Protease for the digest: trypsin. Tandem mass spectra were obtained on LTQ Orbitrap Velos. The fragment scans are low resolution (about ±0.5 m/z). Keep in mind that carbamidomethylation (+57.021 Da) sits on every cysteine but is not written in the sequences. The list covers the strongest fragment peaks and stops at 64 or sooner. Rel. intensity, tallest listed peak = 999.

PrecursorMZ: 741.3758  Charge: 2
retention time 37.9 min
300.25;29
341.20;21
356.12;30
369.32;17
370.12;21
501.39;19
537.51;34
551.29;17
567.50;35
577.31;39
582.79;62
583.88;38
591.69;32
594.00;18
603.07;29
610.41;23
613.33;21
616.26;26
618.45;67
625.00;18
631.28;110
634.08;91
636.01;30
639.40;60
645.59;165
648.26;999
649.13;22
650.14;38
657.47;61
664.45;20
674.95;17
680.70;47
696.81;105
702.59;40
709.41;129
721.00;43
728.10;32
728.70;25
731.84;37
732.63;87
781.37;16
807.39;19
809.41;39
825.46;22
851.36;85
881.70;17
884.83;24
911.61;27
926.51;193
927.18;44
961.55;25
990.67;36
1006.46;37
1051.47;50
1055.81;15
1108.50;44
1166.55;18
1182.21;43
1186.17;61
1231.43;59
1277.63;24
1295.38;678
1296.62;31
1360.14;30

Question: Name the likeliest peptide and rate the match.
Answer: M(ox)PEKEPPPPYLPA
Confidence in the match: 99%
Also possible: none close

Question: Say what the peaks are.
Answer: 300.25 y3; 356.12 b3-18; 603.07 a5; 613.33 b5-18; 631.28 b5; 648.26 b11^2+; 696.81 b12^2+; 728.10 b6; 825.46 b7; 851.36 y8; 1108.50 y10; 1277.63 b11-18; 1295.38 b11

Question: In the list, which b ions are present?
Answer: b5, b6, b7, b11 and b12.

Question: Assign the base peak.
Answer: You are looking at b11^2+ at m/z 648.26, which corresponds to the first 11 residues (MPEKEPPPPYL), charge 2+.